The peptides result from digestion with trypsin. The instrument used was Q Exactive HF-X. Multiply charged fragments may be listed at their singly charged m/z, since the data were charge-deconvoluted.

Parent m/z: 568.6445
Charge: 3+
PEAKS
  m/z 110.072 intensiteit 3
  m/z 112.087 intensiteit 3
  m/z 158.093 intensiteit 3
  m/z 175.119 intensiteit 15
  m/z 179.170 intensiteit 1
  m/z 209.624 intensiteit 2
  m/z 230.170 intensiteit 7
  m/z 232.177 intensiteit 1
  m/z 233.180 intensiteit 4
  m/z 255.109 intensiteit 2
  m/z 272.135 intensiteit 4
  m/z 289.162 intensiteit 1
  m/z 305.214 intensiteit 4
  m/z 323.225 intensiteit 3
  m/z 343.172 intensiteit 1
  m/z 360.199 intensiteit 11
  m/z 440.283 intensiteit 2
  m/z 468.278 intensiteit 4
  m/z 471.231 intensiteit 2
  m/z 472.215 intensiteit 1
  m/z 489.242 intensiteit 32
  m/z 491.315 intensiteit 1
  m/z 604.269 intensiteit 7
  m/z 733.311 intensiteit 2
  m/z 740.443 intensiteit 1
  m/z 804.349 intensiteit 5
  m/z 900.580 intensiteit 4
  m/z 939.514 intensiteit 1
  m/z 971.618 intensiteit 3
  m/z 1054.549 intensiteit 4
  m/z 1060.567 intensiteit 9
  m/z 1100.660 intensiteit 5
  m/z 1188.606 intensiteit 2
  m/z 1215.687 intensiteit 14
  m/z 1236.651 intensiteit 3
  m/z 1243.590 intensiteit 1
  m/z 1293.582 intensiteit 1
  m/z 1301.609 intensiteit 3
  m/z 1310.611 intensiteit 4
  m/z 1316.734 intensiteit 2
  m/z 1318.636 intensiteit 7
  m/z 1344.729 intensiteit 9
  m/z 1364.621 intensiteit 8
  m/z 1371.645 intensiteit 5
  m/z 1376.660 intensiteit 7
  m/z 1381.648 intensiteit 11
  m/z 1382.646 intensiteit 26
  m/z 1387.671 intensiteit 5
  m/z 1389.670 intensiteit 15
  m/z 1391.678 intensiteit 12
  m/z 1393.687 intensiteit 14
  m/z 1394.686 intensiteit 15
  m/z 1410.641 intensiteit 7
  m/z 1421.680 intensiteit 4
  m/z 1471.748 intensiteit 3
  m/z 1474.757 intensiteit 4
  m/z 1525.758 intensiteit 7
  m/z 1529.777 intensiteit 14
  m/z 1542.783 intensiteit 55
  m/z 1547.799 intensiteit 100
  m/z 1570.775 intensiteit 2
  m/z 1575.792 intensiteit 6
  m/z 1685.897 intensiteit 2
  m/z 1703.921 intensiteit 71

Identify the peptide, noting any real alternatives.
(tmtpro)-YK(tmtpro)AEDEANR (confidence 99%)

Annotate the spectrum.
175.119 → y1
289.162 → y2
360.199 → y3
489.242 → y4
604.269 → y5
733.311 → y6
804.349 → y7
1236.651 → y8
468.278 → b1
900.580 → b2
971.618 → b3
1100.660 → b4
1215.687 → b5
1344.729 → b6
158.093 → y1-NH3
272.135 → y2-NH3
343.172 → y3-NH3
471.231 → y4-H2O
472.215 → y4-NH3
440.283 → a1
1316.734 → a6
1703.921 → parent
112.087 → R-NH3 immonium
305.214 → tag ion

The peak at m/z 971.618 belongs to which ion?
m/z 971.618 is labelled b3, which refers to the first 3 residues (YKA), charge 1+.

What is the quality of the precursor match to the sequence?
Theoretical m/z 568.6451; mass error -1.1 ppm.